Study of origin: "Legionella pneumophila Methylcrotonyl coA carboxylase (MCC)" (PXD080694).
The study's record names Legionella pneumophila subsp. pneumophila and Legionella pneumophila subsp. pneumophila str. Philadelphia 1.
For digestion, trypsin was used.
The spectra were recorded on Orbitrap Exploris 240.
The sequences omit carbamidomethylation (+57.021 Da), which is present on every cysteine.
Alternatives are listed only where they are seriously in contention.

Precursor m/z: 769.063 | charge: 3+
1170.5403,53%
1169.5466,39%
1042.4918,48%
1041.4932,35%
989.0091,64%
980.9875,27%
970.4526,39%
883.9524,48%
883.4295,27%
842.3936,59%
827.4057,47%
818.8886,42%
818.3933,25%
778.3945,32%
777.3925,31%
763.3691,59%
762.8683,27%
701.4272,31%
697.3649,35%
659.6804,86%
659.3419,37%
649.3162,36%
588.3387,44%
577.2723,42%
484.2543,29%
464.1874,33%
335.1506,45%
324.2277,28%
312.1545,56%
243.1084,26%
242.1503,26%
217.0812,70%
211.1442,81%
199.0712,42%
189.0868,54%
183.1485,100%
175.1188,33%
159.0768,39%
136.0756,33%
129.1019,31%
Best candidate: DTLPLLQNQIQAQGHAIECR
Certainty: near certain
Molecular formula: C97H161N31O32S; Calculated mass: 2304.1645 Da; Explained intensity: 52%; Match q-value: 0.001; Protein match: Biotin carboxylase (lpg1829, Q5ZUG9); Protein positions: 342-361; Neutral mass: 2304.167 Da; Cleavage: one end was not made by the enzyme; Stretches of unproven order: D1-T2, P4-L5, L6-Q7, N8-I10, G14-A16
Fragment ions: y17+++ 13C (659.68); b2+ (217.08); y7+ (842.39); b3-H2O+ (312.15); a2+ (189.09); y10+ 13C (1170.54); y2+ (335.15); y14-NH3++ 13C (818.89); y4+ (577.27); b2-H2O+ (199.07); y10+ (1169.55); y8+ (970.45); y17+++ (659.34); y9+ (1041.49); y3+ (464.19); y1+ (175.12); int(LQNQ) (484.25); int(LPL) (324.23); y15++ (883.43); y13++ (762.87); y14-NH3++ (818.39)